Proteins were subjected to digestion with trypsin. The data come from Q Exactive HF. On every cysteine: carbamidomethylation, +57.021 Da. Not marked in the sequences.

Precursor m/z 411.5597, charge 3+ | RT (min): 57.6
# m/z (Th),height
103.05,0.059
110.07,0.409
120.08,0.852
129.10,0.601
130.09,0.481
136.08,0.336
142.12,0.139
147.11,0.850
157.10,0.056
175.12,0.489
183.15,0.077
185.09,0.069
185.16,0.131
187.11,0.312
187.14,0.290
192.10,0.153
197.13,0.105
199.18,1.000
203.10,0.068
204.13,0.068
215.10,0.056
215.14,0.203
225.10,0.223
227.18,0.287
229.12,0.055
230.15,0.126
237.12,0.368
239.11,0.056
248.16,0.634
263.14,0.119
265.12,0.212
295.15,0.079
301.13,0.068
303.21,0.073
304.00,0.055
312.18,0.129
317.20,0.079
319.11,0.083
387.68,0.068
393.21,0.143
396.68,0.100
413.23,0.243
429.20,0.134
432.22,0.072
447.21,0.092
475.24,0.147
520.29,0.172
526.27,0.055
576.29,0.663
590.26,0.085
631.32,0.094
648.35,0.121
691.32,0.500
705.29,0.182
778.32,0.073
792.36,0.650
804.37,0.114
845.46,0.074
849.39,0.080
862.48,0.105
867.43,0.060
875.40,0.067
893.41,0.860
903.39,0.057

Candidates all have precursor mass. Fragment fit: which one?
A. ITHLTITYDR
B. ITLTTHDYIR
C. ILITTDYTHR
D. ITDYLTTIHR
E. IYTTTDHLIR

Answer: C (ILITTDYTHR).

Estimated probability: 99%
Peaks accounted for:
110.07  imm H
136.08  imm Y
175.12  y1
185.09  internal-TT-H2O
187.14  internal-IT-CO
197.13  internal-IT-H2O
199.18  a2
203.10  internal-TT
215.14  internal-IT
227.18  b2
237.12  internal-YT-CO
239.11  internal-TH
265.12  internal-YT
295.15  y2-NH3
312.18  y2
387.68  y6-H2O++
396.68  y6++
413.23  y3
447.21  y7++
576.29  y4
691.32  y5
792.36  y6
875.40  y7-H2O
893.41  y7